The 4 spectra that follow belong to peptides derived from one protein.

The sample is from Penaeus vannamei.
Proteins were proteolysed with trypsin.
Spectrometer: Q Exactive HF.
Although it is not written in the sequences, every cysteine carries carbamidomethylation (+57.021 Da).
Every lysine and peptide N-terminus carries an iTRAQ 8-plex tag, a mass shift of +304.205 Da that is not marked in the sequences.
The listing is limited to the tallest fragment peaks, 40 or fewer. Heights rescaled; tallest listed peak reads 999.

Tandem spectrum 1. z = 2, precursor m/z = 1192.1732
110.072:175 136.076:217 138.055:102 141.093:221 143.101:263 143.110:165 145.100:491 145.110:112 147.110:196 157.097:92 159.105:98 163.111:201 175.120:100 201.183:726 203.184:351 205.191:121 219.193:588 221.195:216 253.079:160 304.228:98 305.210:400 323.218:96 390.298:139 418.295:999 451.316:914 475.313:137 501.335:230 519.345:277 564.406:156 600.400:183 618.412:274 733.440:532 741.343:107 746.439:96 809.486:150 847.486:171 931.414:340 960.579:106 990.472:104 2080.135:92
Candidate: LTVN[+0.9840]NISGIEEVNMIK, probability 98%
Assigned peaks:
451.316  y1
564.406  y2
809.486  y4
418.295  b1
519.345  b2
618.412  b3
733.440  b4
847.486  b5
960.579  b6
501.335  b2-18
600.400  b3-18
390.298  a1

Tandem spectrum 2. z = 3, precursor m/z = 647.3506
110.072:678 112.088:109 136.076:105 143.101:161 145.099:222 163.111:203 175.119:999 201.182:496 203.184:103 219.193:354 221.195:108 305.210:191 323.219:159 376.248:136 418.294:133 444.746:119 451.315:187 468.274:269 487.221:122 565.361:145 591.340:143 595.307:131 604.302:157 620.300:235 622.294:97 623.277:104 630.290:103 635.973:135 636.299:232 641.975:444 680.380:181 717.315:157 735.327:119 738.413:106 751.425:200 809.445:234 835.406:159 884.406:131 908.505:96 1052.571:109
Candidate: ANTFAVSGHADNK, probability 99%
Assigned peaks:
451.315  y1
565.361  y2
680.380  y3
751.425  y4
444.746  y5(2+)
376.248  b1
591.340  b3
738.413  b4
809.445  b5
908.505  b6
1052.571  b8
595.307  b9(2+)
110.072  immonium H
305.210  cleaved tag

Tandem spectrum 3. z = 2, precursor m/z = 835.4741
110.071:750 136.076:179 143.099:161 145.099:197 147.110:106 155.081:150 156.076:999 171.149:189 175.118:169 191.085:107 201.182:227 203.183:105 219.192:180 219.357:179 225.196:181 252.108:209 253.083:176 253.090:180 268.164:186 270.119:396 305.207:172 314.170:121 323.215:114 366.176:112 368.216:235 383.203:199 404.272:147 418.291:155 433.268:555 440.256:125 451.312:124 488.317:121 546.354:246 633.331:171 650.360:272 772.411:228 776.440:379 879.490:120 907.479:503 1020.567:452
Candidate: QITEMLPGILNH, probability 90%
Assigned peaks:
156.076  y1
270.119  y2
383.203  y3
650.360  y6
433.268  b1
546.354  b2
776.440  b4
907.479  b5
1020.567  b6
252.108  y2-18
253.090  y2-17
366.176  y3-17
633.331  y6-17
879.490  a5
155.081  internal PG
268.164  internal LPG
110.071  immonium H

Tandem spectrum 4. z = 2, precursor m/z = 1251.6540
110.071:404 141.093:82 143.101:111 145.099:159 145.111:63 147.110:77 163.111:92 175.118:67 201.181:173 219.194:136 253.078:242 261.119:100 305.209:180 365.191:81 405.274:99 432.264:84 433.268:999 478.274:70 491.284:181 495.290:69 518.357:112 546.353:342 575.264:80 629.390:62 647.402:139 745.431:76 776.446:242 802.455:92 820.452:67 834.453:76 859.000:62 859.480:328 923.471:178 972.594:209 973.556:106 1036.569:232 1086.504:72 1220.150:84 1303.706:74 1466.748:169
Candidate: QITEM[+15.9949]LPGILNHLGAEGFNQ, probability 99%
Assigned peaks:
261.119  y2
1086.504  y10
1466.748  y14
433.268  b1
546.353  b2
647.402  b3
776.446  b4
923.471  b5
1036.569  b6
1303.706  b9
834.453  b12(2+)
629.390  b3-18
859.480  b5-64
405.274  a1
518.357  a2
365.191  internal LNH
478.274  internal ILNH
495.290  internal PGILN
110.071  immonium H

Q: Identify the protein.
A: Transcription factor BTF3 (C7M84_019197, A0A3R7LS46).

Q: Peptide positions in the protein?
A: LTVNNISGIEEVNMIK (48-63), ANTFAVSGHADNK (82-94), QITEMLPGILNH (95-106), QITEMLPGILNHLGAEGFNQ (95-114).

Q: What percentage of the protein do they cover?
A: Out of 155 residues, 49; that is 32%.